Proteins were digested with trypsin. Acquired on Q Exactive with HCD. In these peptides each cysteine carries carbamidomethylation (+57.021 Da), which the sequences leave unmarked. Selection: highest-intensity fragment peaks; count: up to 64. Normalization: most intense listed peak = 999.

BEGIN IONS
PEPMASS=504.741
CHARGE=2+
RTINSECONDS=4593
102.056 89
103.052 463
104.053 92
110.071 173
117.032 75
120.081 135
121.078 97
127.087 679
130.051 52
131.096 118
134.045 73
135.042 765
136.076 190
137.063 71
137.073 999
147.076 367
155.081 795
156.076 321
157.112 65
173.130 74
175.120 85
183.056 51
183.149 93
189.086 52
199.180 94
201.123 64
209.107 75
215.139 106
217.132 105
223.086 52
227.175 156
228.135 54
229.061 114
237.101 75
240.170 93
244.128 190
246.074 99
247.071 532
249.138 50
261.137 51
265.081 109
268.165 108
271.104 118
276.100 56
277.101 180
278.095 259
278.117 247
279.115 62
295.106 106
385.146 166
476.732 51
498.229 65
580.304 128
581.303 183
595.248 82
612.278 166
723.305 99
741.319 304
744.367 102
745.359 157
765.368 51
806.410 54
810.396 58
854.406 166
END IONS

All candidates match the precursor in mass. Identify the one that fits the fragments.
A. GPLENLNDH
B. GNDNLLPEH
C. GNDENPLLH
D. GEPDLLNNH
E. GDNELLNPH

Answer: A
Matched b and y ions by option: 9 for A, 1 for B, 1 for C, 1 for D and 1 for E.

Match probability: 99%
Annotated peaks: y1 (156.076), y2 (271.104), y3 (385.146), y4 (498.229), y5 (612.278), y6 (741.319), y7 (854.406), b2 (155.081), b3 (268.165), y5-NH3 (595.248), y6-H2O (723.305), b2-H2O (137.073), a2 (127.087), a3 (240.170), Imm-E (102.056), Imm-H (110.071)